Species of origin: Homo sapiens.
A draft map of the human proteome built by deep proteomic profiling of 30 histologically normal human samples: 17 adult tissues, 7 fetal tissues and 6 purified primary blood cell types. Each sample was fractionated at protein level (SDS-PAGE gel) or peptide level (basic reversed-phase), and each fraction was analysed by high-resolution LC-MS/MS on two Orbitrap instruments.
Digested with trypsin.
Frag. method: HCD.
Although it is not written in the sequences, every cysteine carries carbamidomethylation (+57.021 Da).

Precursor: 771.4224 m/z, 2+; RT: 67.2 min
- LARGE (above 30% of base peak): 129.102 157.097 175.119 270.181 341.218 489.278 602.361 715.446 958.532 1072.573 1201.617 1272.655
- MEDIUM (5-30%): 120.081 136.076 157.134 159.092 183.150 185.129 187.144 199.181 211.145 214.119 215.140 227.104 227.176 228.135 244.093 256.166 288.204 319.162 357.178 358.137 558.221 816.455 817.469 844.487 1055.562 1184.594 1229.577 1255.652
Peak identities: 270.181 [b2], 489.278 [y4], 157.097 [b1], 602.361 [y5], 1072.573 [y9], 1272.655 [y11], 715.446 [y6], 129.102 [a1], 1201.617 [y10], 175.119 [y1], 958.532 [y8], 341.218 [b3], 844.487 [y7], 185.129 [LA internal], 157.134 [LA-CO internal], 199.181 [II-CO internal], 1184.594 [y10-NH3], 244.093 [EN internal], 357.178 [NEI internal], 358.137 [ENN internal], 227.176 [II internal], 228.135 [NI internal], 288.204 [y2]
Peptide candidates: {"[Carbamyl]-LLAENNEIISNIR": "fairly confident"}
PTMs: carbamylation on the N-terminus
Elemental formula: C65H112N20O23
Error: +6.0 ppm
Neutral mass: 1540.830 Da
Order taken from the database: S10-N11